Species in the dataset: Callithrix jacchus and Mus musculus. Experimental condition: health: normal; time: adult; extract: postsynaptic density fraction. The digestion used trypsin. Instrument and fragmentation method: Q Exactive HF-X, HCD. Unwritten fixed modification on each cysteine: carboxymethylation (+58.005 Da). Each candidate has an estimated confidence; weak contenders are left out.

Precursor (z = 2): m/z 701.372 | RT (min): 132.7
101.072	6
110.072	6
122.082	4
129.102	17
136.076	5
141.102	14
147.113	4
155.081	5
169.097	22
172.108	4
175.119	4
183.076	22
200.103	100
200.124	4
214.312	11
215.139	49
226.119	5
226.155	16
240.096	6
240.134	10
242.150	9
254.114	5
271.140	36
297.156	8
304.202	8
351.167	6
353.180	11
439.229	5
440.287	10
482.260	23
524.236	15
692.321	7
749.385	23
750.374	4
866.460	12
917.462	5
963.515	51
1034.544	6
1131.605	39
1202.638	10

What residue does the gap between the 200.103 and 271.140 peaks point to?
Between the peaks lies a gap of 71.037, matching alanine (A), for which the residue mass is 71.037.

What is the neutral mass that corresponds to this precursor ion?
Neutral mass = 2 × (m/z − 1.00728) = 1400.729 Da.

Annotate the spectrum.
101.072 is Q immonium; 141.102 is AP-28 internal; 169.097 is AP internal; 172.108 is a2; 183.076 is b2-17; 200.103 is b2; 215.139 is y2; 226.155 is PK internal; 240.134 is APA internal; 254.114 is b3-17; 271.140 is b3; 297.156 is QAP internal; 351.167 is b4-17; 439.229 is b5; 440.287 is y4; 482.260 is y9(2+); 524.236 is PPAEE internal; 866.460 is y8; 963.515 is y9; 1034.544 is y10; 1131.605 is y11; 1202.638 is y12

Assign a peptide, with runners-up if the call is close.
* AQAPAPPAEEPKPV [99%]

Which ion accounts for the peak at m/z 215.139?
m/z 215.139 represents y2, namely the last 2 residues (PV), charge 1+.

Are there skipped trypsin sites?
None.